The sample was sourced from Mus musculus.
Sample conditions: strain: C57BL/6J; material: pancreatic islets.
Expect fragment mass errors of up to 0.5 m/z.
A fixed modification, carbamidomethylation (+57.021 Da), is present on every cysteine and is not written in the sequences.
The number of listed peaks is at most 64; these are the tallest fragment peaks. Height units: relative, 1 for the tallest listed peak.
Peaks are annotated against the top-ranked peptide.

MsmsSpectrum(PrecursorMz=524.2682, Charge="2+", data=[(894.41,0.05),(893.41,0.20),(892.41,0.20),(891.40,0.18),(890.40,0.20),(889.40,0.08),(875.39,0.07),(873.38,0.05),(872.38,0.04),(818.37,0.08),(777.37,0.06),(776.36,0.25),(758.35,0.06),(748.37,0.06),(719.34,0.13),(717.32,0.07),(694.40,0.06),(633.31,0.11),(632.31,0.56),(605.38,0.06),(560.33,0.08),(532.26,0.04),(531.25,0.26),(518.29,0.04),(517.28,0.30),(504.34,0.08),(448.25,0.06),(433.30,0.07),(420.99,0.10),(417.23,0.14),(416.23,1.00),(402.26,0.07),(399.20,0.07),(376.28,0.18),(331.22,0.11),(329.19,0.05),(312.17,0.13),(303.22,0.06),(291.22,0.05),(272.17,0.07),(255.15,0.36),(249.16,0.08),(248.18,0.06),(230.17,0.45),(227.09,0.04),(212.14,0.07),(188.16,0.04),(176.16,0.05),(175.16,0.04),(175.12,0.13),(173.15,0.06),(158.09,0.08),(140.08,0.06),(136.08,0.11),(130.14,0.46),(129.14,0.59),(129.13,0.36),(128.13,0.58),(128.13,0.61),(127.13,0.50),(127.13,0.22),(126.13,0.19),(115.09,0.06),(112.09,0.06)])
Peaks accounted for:
m/z 175.12: y_1 +R
m/z 303.22: y_3 +GA
m/z 416.23: y_4 +I
m/z 517.28: y_5 +T
m/z 632.31: y_6 +N[Deamidated]
m/z 719.34: y_7 +S
m/z 776.36: y_8 +G
m/z 272.17: b_2 +DR
m/z 329.19: b_3 +G
m/z 531.25: b_5 +SN[Deamidated]
m/z 873.38: b_9
m/z 158.09: y_1-NH3
m/z 758.35: y_8-H2O
m/z 255.15: b_2-NH3
m/z 312.17: b_3-NH3
m/z 717.32: a_7
m/z 417.23: y_4 iso1
m/z 518.29: y_5 iso1
m/z 532.26: b_5 iso1
m/z 633.31: y_6 iso1
m/z 777.37: y_8 iso1
Plausible peptides: {"DRGSN[Deamidated]TIGAR": "90%"}
Modifications: deamidation on N5; Elemental formula: C40H70N16O17; Precursor error: +10.8 ppm; Protein match: Potassium voltage-gated channel subfamily KQT member 1 (Kcnq1, P97414); Protein positions: 581-590; Taxon: Mus musculus; Precursor neutral mass: 1046.522 Da